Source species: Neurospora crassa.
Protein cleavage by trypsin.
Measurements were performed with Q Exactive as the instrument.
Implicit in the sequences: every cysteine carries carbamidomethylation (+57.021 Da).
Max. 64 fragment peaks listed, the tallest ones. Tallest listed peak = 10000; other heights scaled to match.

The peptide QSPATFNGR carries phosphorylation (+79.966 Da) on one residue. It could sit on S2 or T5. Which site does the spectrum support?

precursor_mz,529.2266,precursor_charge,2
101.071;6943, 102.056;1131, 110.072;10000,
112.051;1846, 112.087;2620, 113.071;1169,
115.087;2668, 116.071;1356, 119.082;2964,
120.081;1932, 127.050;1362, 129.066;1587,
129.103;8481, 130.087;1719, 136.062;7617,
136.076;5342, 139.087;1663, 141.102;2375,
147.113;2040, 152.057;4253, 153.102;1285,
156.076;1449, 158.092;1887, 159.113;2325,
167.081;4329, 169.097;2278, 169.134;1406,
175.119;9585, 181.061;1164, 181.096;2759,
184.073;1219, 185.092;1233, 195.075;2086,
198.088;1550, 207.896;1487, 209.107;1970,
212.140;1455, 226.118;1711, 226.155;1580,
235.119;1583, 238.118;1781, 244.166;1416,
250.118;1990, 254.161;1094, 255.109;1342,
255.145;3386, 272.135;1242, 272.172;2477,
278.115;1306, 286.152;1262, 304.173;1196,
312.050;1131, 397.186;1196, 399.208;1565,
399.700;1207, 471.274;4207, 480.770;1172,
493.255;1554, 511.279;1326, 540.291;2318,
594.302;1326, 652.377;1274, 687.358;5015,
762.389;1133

Site = S2; peptide = QS(ph)PATFNGR. Localization to S2 is in line with y5 at 594.302 and y7 at 762.389; localization to T5 is not.

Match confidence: near certain, 99%
Labelled peaks: 175.119 (y1 +R), 493.255 (y4 +FNG), 594.302 (y5 +T), 762.389 (y7 +PA), 158.092 (y1-NH3), 198.088 (b2-H3PO4), 101.071 (a1), 112.087 (immonium R-NH3), 120.081 (immonium F)